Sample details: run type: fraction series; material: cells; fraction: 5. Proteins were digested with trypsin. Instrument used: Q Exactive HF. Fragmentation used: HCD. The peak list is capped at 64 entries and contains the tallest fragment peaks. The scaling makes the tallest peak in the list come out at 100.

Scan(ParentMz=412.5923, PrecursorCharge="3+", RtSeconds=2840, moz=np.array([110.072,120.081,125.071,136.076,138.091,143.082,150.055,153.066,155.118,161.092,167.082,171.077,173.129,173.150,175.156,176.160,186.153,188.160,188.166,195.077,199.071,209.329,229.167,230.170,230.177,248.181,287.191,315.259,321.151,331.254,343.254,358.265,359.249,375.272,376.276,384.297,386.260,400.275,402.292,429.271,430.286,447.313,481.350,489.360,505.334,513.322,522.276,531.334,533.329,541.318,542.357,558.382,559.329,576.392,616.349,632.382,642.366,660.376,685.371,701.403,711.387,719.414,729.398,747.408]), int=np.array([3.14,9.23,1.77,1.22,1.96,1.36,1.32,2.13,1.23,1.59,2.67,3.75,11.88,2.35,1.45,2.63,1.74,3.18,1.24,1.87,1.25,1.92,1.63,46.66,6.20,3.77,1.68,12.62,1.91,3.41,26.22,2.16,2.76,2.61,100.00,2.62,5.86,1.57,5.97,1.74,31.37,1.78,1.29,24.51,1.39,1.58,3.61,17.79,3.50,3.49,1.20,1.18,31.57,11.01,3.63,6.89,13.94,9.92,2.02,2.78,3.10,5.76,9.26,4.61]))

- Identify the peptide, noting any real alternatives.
  [TMT6plex]-LSETSIK[TMT6plex] (confidence 98%)

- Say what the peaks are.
  230.170 whole tag, 315.259 a1, 343.254 b1, 358.265 y1-H2O, 359.249 y1-NH3, 376.276 y1, 402.292 a2, 430.286 b2, 489.360 y2, 531.334 a3, 541.318 b3-H2O, 558.382 y3-H2O, 559.329 b3, 576.392 y3, 632.382 a4, 642.366 b4-H2O, 660.376 b4, 719.414 a5, 729.398 b5-H2O, 747.408 b5